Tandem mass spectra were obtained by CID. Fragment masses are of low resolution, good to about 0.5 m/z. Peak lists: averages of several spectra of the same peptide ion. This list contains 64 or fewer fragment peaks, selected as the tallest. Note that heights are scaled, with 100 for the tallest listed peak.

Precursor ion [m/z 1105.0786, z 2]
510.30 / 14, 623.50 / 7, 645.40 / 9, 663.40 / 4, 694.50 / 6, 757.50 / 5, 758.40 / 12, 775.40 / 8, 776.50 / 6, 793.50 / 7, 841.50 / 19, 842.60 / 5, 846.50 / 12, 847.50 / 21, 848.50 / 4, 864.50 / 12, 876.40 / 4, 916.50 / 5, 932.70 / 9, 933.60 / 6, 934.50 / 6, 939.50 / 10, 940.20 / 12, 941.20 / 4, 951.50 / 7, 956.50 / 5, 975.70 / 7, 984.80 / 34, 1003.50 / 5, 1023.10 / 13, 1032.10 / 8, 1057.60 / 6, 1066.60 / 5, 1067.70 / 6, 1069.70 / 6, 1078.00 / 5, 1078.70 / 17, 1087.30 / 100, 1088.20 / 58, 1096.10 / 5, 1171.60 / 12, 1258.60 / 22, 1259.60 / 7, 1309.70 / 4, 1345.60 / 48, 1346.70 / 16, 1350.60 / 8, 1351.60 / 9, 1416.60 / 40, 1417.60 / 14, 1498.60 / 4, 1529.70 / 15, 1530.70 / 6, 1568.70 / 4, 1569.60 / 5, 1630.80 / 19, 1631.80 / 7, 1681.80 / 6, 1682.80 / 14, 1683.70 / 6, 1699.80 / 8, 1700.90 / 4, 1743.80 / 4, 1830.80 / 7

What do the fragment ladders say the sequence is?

Precursor (2+) at m/z 1105.0786: neutral mass 2208.143 Da.

y ions: C-terminus first, starting mass water plus a proton (19.018):
y? 510.30: +491.28 = a gap (residues unknown)
y? 623.50: +113.20 = L/I
y? 694.50: +71.00 = A
y? 841.50: +147.00 = F
y? 956.50: +115.00 = D
y? 1057.60: +101.10 = T
y? 1171.60: +114.00 = N
y? 1258.60: +87.00 = S
y? 1345.60: +87.00 = S
y? 1416.60: +71.00 = A
y? 1529.70: +113.10 = L/I
y? 1630.80: +101.10 = T
y? 1743.80: +113.00 = L/I
y? 1830.80: +87.00 = S
MH+ exceeds the last y ion by 378.35, corresponding to a gap (residues unknown)

In the b series, reading runs from the N-terminus and begins at a proton (1.007):
b? 793.50: +792.49 = a gap (residues unknown)
b? 864.50: +71.00 = A
b? 951.50: +87.00 = S
b? 1699.80: +748.30 = a gap (residues unknown)
Step from the final b ion to the whole peptide (MH+ - H2O): 491.34 = a gap (residues unknown)

The steps fix [378.35]SLTLASSNTDFAL[491.28], where a mass stands for residues that they leave open. Each L may be isoleucine.

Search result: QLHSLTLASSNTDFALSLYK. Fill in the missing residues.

378.35 Da is QLH, whose residues add up to 378.202.
491.28 Da is SLYK, whose residues add up to 491.274.
The whole peptide comes to 2208.143 Da, against 2208.143 measured.

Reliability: 99%
Explained peaks: {"y4+": 510.30, "y5+": 623.50, "b6-NH3+": 663.40, "y6+": 694.50, "b14++": 758.40, "b7-H2O+": 775.40, "b7+": 793.50, "y7+": 841.50, "y7+ isotope": 842.60, "b8-H2O+": 846.50, "b8-NH3+": 847.50, "b8-NH3+ isotope": 848.50, "b8+": 864.50, "b9-NH3+": 934.50, "y8-NH3+": 939.50, "b9+": 951.50, "y8+": 956.50, "y18++": 984.80, "b19-H2O++": 1023.10, "y9+": 1057.60, "prec-H2O++": 1096.10, "y10+": 1171.60, "y11+": 1258.60, "y11+ isotope": 1259.60, "y12+": 1345.60, "y12+ isotope": 1346.70, "b13-H2O+": 1350.60, "b13-NH3+": 1351.60, "y13+": 1416.60, "y13+ isotope": 1417.60, "b14-NH3+": 1498.60, "y14+": 1529.70, "y14+ isotope": 1530.70, "b15-H2O+": 1568.70, "y15+": 1630.80, "y15+ isotope": 1631.80, "b16-H2O+": 1681.80, "b16-NH3+": 1682.80, "b16-NH3+ isotope": 1683.70, "b16+": 1699.80, "b16+ isotope": 1700.90, "y16+": 1743.80, "y17+": 1830.80}